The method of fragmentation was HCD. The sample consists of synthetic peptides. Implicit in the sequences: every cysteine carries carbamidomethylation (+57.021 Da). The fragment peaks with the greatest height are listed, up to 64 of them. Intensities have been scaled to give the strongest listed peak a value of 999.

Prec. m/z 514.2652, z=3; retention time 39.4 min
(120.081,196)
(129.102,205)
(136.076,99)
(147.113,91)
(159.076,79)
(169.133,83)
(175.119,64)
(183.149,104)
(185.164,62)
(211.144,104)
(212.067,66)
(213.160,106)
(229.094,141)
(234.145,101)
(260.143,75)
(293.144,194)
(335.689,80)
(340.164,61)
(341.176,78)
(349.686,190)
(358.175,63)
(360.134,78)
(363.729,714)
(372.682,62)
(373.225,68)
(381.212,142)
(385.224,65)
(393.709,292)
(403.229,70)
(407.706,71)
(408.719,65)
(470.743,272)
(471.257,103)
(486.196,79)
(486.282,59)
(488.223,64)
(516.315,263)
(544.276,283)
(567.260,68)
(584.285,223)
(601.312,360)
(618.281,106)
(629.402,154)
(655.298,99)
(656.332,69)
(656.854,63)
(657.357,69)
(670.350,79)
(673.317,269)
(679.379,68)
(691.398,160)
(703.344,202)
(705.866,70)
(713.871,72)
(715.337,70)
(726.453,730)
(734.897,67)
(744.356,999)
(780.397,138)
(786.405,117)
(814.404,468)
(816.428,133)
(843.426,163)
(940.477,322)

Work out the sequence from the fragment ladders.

For precursor m/z 514.2652 and charge 3+: neutral mass 1539.774 Da.

y ladder as read from the C-terminus, with water plus a proton (19.018) as the base:
y1 147.113: +128.095 = K
y2 234.145: +87.032 = S
y3 381.212: +147.067 = F
y4 544.276: +163.064 = Y
y5 673.317: +129.041 = E
y6 744.356: +71.039 = A
y7 843.426: +99.070 = V
y8 940.477: +97.051 = P
Beyond the last y ion, up to the whole peptide (MH+): 600.30 = unidentified residues

The b ladder begins at 1.007 (a proton) and is read from the N-terminus:
b2 229.094: +228.087 = maybe M + P, or N + N; order not shown
b3 360.134: +131.040 = M
b4 488.223: +128.089 = K
b5 601.312: +113.089 = L/I

These steps get as far as <228.087>MKLPVAEYFSK, leaving the gaps open. Leu and Ile weigh the same, so both are written L.

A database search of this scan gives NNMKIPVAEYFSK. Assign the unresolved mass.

228.087 Da is NN, whose residues add up to 228.086.
Calculated mass 1539.776 Da; observed 1539.774 Da.

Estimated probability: 0.99
Annotation: immonium F at 120.081 | y1-H2O at 129.102 | immonium Y at 136.076 | y1 at 147.113 | int(IP-CO) at 183.149 | int(IP) at 211.144 | b2-NH3 at 212.067 | b2 at 229.094 | y2 at 234.145 | int(MK) at 260.143 | b6-NH3^2 at 341.176 | b6^2 at 349.686 | b3 at 360.134 | y6^2 at 372.682 | int(MKI) at 373.225 | y3 at 381.212 | y8^2 at 470.743 | b4 at 488.223 | y4 at 544.276 | b5-NH3 at 584.285 | b5 at 601.312 | y11^2 at 656.854 | y11^2 M+1 at 657.357 | y5 at 673.317 | y12^2 at 713.871 | y6 at 744.356 | b7-NH3 at 780.397 | y7 at 843.426 | y8 at 940.477